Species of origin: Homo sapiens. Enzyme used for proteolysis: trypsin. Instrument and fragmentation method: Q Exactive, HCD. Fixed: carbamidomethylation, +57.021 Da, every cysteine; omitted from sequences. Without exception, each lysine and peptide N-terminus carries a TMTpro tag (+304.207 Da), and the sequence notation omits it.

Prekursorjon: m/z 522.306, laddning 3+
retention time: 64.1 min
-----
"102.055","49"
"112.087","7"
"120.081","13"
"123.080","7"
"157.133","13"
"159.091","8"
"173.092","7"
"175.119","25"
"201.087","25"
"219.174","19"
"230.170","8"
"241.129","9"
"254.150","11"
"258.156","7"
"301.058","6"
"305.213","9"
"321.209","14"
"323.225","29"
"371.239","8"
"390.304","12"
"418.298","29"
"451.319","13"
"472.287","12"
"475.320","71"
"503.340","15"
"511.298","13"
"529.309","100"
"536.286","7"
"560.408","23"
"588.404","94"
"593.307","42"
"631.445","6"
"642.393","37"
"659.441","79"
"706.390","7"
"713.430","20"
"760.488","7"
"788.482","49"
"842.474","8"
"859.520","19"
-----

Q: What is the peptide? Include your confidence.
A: IGLAEALGTLM[Oxidation]R
How sure: 0.99

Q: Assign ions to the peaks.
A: 102.06: immonium E, 112.09: immonium R-NH3, 173.09: int(AE-CO), 175.12: y1, 201.09: int(AE), 258.16: y2-CH4SO, 305.21: tag ion, 371.24: y3-CH4SO, 390.30: a1, 418.30: b1, 472.29: y4-CH4SO, 475.32: b2, 529.31: y5-CH4SO, 536.29: y4, 560.41: a3, 588.40: b3, 593.31: y5, 631.45: a4, 642.39: y6-CH4SO, 659.44: b4, 706.39: y6, 713.43: y7-CH4SO, 760.49: a5, 788.48: b5, 842.47: y8-CH4SO, 859.52: b6

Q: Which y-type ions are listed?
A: y1, y4, y5 and y6.

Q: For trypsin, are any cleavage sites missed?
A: No missed cleavages.

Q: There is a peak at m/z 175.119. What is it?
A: m/z 175.119 is y1: the last residue (R), charge 1+.